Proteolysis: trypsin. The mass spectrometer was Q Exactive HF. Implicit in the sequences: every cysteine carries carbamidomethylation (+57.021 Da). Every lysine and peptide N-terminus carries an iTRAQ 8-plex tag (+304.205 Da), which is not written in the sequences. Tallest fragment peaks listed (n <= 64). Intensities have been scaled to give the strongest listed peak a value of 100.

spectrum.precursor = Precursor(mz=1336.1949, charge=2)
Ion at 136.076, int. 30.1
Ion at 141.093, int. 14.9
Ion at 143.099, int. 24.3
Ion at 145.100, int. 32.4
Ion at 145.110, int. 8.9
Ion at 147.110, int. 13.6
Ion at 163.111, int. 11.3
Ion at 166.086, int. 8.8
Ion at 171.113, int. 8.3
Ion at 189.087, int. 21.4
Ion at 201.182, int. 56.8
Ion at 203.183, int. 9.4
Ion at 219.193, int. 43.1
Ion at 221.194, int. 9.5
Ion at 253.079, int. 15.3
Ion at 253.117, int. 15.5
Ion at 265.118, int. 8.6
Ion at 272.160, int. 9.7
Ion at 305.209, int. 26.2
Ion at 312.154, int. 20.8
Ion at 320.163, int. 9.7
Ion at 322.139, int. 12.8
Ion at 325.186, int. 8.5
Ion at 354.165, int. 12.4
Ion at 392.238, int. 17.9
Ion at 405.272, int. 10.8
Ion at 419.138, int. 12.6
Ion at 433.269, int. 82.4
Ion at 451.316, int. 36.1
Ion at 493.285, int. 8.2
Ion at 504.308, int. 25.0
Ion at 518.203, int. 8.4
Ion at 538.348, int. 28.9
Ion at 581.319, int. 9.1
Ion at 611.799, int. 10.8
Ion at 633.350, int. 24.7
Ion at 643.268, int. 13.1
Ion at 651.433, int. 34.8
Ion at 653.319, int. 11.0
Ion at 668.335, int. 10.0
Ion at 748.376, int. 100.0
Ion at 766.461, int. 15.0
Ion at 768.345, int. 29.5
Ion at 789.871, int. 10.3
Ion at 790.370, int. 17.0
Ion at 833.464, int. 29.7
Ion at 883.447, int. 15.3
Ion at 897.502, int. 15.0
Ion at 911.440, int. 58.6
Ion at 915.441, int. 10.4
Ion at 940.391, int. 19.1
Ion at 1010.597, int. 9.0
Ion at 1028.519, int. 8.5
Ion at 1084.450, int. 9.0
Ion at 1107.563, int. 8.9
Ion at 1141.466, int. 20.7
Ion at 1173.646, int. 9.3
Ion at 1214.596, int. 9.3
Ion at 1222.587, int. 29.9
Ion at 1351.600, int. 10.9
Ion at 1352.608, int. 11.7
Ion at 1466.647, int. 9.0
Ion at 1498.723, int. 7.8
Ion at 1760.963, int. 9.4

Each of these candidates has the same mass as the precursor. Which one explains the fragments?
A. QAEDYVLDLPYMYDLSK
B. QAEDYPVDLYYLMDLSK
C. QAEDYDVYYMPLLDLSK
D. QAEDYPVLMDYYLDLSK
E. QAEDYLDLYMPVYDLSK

Result: B, QAEDYPVDLYYLMDLSK. Matched b and y ions stand at 10 for A, 16 for B, 10 for C, 11 for D and 10 for E.

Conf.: 99%
Fragment annotation:
- Imm-Y, 136.08
- int PVD, 312.15
- a1, 405.27
- b1, 433.27
- y1, 451.32
- b2, 504.31
- y2, 538.35
- b3, 633.35
- y3, 651.43
- b4, 748.38
- y4, 766.46
- a5, 883.45
- y5, 897.50
- b5, 911.44
- y6, 1010.60
- b7, 1107.56
- y7, 1173.65
- b8, 1222.59
- b10, 1498.72
- y12, 1760.96